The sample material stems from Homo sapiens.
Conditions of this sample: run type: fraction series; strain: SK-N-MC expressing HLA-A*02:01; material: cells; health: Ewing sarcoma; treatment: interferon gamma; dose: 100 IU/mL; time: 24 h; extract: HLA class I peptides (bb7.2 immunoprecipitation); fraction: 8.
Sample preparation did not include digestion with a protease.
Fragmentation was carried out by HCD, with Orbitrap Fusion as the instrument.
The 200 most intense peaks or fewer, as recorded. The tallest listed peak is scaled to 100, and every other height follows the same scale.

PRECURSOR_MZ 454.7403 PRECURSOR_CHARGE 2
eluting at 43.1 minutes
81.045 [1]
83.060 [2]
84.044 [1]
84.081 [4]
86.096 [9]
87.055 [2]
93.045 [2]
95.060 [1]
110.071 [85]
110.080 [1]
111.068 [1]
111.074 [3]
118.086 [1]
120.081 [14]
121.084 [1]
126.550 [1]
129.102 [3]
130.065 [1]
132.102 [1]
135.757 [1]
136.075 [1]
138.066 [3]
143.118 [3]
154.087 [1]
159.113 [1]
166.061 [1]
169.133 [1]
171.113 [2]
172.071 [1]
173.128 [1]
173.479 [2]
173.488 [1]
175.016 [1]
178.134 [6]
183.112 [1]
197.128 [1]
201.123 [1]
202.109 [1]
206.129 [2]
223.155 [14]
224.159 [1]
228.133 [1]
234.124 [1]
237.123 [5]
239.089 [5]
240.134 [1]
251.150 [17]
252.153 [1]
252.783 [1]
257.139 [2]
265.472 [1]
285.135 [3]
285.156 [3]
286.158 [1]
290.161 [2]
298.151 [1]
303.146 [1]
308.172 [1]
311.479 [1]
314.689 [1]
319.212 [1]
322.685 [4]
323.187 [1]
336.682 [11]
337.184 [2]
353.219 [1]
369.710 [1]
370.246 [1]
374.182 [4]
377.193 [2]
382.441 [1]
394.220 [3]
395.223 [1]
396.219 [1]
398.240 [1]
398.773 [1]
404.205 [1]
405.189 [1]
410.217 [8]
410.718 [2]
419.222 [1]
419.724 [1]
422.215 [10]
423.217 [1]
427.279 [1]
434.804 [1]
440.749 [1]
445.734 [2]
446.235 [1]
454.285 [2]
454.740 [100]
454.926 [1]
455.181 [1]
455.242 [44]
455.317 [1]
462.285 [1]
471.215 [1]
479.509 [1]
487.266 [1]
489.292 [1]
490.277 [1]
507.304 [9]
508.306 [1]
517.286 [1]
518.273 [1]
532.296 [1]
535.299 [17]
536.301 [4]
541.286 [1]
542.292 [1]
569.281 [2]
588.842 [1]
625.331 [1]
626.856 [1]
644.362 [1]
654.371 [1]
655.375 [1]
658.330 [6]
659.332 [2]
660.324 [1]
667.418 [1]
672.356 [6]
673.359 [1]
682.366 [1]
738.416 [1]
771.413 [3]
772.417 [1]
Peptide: HLGNIHFA (confidence 99%)
Chemical formula: C42H61N13O10; Precursor error: -0.4 ppm; Share of listed intensity explained: 85%; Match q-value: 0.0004; From protein: Unconventional myosin-Ic (MYO1C, O00159); Taxon: Homo sapiens; Precursor neutral mass: 907.466 Da
Peak labels: 86.10: imm. L/I; 87.06: imm. N; 110.07: imm. H; 111.07: imm. H isotope; 120.08: imm. F; 121.08: imm. F isotope; 143.12: internal LG-CO; 171.11: internal LG; 172.07: internal GN; 223.16: a2; 224.16: a2 isotope; 228.13: internal NI; 237.12: y2; 251.15: b2; 252.15: b2 isotope; 257.14: internal HF-CO; 285.14: internal HF; 285.16: internal LGN; 286.16: internal LGN isotope; 290.16: b3-H2O; 308.17: b3; 336.68: b6++; 337.18: b6++ isotope; 374.18: y3; 394.22: a4; 395.22: a4 isotope; 398.24: internal LGNI; 404.21: b4-H2O; 405.19: b4-NH3; 410.22: b7++; 410.72: b7++ isotope; 422.22: b4; 423.22: b4 isotope; 445.73: parent-H2O++; 446.24: parent-H2O++ isotope; 454.74: parent++; 455.24: parent++ isotope; 487.27: y4; 507.30: a5; 508.31: a5 isotope; 517.29: b5-H2O; 518.27: b5-NH3; 535.30: b5; 536.30: b5 isotope; 644.36: a6; 658.33: y6; 659.33: y6 isotope; 672.36: b6; 673.36: b6 isotope; 771.41: y7; 772.42: y7 isotope